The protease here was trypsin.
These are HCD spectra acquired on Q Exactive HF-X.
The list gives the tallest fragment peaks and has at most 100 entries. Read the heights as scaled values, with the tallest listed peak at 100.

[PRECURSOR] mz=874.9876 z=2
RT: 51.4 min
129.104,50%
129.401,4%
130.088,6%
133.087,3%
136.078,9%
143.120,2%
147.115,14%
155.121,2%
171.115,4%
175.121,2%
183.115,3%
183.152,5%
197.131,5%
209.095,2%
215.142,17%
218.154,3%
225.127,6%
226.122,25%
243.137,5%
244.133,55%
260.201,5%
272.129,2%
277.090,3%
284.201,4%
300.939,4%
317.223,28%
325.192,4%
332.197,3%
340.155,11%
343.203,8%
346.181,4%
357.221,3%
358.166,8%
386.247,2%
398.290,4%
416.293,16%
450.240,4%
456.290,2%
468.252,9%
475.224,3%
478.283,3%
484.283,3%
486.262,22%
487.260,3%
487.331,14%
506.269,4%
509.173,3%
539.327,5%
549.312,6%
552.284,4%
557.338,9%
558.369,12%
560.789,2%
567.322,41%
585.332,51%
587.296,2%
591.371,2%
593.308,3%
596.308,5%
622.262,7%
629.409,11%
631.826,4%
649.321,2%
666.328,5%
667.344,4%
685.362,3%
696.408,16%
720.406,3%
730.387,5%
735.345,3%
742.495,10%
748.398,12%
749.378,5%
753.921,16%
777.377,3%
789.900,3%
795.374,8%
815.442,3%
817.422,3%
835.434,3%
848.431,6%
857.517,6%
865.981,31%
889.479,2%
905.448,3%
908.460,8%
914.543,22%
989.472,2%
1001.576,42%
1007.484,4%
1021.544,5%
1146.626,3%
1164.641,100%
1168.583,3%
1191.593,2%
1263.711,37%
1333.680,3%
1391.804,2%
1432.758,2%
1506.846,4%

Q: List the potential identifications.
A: EIDKVYSGDIAAAVGLK
How sure: 99%

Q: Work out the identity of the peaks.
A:
129.104 y1-H2O
130.088 y1-NH3
136.078 immonium Y
143.120 internal AV-CO
147.115 y1
171.115 internal AV
215.142 a2
225.127 b2-H2O
243.137 b2
244.133 internal DK
260.201 y2
317.223 y3
340.155 b3-H2O
343.203 internal DKV
358.166 b3
416.293 y4
456.290 internal IDKV
468.252 b4-H2O
486.262 b4
487.331 y5
506.269 internal DKVY
557.338 a5
558.369 y6
560.789 b10 2+
567.322 b5-H2O
585.332 b5
587.296 b11-H2O 2+
596.308 b11 2+
629.409 y7
631.826 b12 2+
667.344 b13 2+
696.408 y14 2+
720.406 a6
730.387 b6-H2O
742.495 y8
748.398 b6
753.921 y15 2+
817.422 b7-H2O
835.434 b7
857.517 y9
865.981 precursor-H2O 2+
914.543 y10
989.472 b9-H2O
1001.576 y11
1007.484 b9
1146.626 y12-H2O
1164.641 y12
1263.711 y13
1333.680 b13
1391.804 y14
1432.758 b14
1506.846 y15

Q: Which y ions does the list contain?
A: y1, y2, y3, y4, y5, y6, y7, y8, y9, y10, y11, y12, y13, y14 and y15.

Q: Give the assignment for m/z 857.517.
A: m/z: 857.517 | Ion: y9 | Description: the last 9 residues (DIAAAVGLK), charge 1+

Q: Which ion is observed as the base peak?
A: m/z 1164.641 is y12: the last 12 residues (YSGDIAAAVGLK), charge 1+.

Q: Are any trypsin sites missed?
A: 1 altogether: after K4.